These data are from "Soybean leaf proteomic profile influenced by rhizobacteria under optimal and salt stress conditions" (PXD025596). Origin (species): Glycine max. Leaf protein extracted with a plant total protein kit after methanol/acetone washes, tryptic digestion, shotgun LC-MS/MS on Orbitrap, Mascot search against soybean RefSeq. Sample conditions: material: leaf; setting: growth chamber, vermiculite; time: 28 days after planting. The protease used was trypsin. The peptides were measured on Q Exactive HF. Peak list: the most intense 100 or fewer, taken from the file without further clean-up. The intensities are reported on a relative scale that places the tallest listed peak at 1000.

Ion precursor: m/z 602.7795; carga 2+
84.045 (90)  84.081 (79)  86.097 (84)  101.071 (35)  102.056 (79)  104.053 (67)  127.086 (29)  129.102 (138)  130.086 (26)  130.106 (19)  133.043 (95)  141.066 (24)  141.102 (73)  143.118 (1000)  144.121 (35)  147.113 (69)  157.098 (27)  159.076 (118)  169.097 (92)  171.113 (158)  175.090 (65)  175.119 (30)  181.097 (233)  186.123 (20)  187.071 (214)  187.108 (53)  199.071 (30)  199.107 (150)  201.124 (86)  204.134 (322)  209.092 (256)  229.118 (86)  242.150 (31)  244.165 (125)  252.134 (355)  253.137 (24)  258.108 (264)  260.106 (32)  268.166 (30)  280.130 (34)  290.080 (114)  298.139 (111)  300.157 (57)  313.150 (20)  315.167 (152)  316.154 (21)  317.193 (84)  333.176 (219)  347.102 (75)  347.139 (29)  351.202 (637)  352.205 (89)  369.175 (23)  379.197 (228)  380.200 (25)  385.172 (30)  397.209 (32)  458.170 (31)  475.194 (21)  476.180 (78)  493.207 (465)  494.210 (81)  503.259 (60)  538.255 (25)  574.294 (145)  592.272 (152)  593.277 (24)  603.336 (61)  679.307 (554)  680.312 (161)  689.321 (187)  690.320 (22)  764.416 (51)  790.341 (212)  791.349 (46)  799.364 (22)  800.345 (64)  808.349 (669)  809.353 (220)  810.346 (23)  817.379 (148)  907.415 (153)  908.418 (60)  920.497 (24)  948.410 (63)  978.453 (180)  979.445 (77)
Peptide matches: {"EPAVESVC(cam)EGK": "almost certain, 99%"}
Modified residues: carbamidomethylation on C8; Precursor mass error: +0.2 ppm; Intensity explained: 67%; Cleavages seen: 10 of 10; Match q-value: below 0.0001; Source protein: Uncharacterized protein (GLYMA_16G008900, A0A0R0FJI5); Position in protein: 1298-1308; Protein's organism: Glycine max; Observed mass: 1203.544 Da; Stretches of unproven order: none
Ion assignments: y1 = 147.113 | y2 = 204.134 | y3 = 333.176 | y4 = 493.207 | y5 = 592.272 | y6 = 679.307 | y7 = 808.349 | y8 = 907.415 | y9 = 978.453 | y10^2 = 538.255 | b3 = 298.139 | b4 = 397.209 | y1-18 = 129.102 | y1-17 = 130.086 | y2-18 = 186.123 | y2-17 = 187.108 | y3-18 = 315.167 | y3-17 = 316.154 | y4-18 = 475.194 | y4-17 = 476.180 | y7-18 = 790.341 | b2-18 = 209.092 | b3-18 = 280.130 | b4-18 = 379.197 | a1 = 102.056 | a2 = 199.107 | PA-28 internal = 141.102 | AV-28 internal = 143.118 | PA internal = 169.097 | AV internal = 171.113 | VE-28 internal = 201.124 | VE internal = 229.118 | VC(cam) internal = 260.106 | PAV internal = 268.166 | C(cam)E internal = 290.080 | AVE internal = 300.157 | C(cam)EG internal = 347.102 | SVC(cam) internal = 347.139 | immonium E-18 = 84.045 | immonium K-17 = 84.081 | immonium C(cam) = 133.043 | y1-18 iso1 = 130.106 | AV-28 internal iso1 = 144.121 | b4-18 iso1 = 380.200 | y4 iso1 = 494.210 | y5 iso1 = 593.277 | y6 iso1 = 680.312 | y7-18 iso1 = 791.349 | y7 iso1 = 809.353 | y8 iso1 = 908.418
Probably co-isolated: GEAMQDAADAAR, charge 2, m/z 603.26; its peaks: y1 = 175.119 | b2 = 187.071 | b3 = 258.108 | y3 = 317.193 | y5 = 503.259 | y6 = 574.294 | y7 = 689.321 | y8 = 817.379